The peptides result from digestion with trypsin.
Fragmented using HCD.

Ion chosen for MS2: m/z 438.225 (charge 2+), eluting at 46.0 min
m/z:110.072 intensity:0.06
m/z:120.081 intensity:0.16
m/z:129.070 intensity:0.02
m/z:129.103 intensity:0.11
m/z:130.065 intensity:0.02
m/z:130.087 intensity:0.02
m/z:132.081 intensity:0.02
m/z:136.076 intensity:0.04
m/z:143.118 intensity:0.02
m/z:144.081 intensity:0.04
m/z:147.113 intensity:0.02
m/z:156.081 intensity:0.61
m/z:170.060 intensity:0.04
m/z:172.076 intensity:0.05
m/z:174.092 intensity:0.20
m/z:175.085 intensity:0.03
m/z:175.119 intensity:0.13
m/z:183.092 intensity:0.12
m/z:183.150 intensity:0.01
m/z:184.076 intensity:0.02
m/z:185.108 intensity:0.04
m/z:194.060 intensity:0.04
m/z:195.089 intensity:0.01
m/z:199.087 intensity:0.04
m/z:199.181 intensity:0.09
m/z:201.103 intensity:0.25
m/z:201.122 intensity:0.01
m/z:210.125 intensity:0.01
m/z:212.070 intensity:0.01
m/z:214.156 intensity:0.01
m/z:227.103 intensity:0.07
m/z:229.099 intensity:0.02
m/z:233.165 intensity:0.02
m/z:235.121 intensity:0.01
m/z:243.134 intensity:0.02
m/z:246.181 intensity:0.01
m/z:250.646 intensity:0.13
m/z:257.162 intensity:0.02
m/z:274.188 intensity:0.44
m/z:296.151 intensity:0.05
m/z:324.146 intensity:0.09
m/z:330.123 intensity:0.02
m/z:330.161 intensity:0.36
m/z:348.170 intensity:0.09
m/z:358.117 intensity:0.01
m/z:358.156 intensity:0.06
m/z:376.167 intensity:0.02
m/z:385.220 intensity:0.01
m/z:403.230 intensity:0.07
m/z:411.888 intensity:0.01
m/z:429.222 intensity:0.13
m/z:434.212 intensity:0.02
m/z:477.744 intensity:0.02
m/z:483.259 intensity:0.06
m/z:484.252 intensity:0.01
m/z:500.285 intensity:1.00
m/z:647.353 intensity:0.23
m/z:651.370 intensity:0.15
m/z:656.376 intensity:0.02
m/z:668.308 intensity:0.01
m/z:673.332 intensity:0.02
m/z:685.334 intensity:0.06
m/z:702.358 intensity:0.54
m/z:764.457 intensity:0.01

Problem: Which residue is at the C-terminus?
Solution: Arginine (R).

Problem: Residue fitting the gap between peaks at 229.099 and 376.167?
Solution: The spacing comes out at 147.068. That corresponds to phenylalanine (F), residue mass 147.068.

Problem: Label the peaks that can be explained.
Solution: 175.119 (y1) | 274.188 (y2) | 403.230 (y3) | 500.285 (y4) | 250.646 (y4++) | 647.353 (y5) | 229.099 (b1) | 376.167 (b2) | 257.162 (y2-NH3) | 385.220 (y3-H2O) | 483.259 (y4-NH3) | 358.156 (b2-H2O) | 201.103 (a1) | 348.170 (a2) | 429.222 (precursor-H2O++) | 227.103 (PE internal) | 120.081 (immonium F)

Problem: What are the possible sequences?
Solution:
1) (ac)-WFPEVR, 0.99